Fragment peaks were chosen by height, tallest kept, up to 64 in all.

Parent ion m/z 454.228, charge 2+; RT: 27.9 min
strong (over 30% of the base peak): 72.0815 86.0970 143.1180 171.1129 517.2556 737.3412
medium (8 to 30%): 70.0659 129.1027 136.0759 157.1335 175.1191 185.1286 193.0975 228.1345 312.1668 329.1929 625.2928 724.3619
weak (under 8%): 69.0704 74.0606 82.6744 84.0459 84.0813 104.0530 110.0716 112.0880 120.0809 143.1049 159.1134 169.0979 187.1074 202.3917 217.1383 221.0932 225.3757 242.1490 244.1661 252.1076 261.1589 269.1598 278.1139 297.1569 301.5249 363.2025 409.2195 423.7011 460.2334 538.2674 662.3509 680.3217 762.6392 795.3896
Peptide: AVGYGMPGR (0.99)
PTMs: none
Intensity explained: 65%
Bonds covered: 6 of 8
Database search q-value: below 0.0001
Source protein: Pyruvate dehydrogenase (Acetyl-transferring) E1 component subunit alpha (pdhA, A0ABY6IHU1)
Organism: Streptomyces peucetius
Observed mass: 906.441 Da
Identified fragments: P immonium at 70.0659; V immonium at 72.0815; M immonium at 104.0530; R-NH3 immonium at 112.0880; Y immonium at 136.0759; a2 at 143.1180; b2 at 171.1129; y1 at 175.1191; internal GY-CO at 193.0975; internal GY at 221.0932; b3 at 228.1345; internal GYG at 278.1139; y3-NH3 at 312.1668; y3 at 329.1929; y4 at 460.2334; y5 at 517.2556; y6 at 680.3217; y7 at 737.3412

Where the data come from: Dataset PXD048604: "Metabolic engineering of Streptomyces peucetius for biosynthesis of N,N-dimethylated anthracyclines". The sample is from Streptomyces peucetius subsp. caesius. Cleavage enzyme: trypsin. Run on Q Exactive HF, fragmented with HCD.